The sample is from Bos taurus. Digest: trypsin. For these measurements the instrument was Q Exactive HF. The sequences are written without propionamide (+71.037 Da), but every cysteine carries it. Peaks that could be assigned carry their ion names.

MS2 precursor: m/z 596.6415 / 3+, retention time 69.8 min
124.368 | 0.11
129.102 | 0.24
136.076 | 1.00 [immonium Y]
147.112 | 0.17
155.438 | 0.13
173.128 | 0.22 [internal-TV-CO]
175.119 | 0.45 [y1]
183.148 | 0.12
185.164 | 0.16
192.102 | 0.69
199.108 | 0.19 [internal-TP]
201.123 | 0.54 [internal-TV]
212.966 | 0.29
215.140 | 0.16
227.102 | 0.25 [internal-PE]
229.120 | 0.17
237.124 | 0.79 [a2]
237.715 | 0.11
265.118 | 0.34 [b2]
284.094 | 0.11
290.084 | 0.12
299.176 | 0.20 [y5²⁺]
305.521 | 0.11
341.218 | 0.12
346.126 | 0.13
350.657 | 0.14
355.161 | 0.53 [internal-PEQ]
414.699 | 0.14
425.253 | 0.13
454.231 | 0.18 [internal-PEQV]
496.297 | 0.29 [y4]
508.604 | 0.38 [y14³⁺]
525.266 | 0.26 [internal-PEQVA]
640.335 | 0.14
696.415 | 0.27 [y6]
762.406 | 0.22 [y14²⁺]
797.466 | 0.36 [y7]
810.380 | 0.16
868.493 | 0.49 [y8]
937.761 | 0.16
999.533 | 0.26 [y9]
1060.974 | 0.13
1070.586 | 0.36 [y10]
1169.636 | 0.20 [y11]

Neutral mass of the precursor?
Neutral mass: 1786.903 Da; formula: (m/z − 1.00728) × 3.

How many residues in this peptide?
16 residues.

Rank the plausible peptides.
1) YTPEQVAMATVTALHR	99%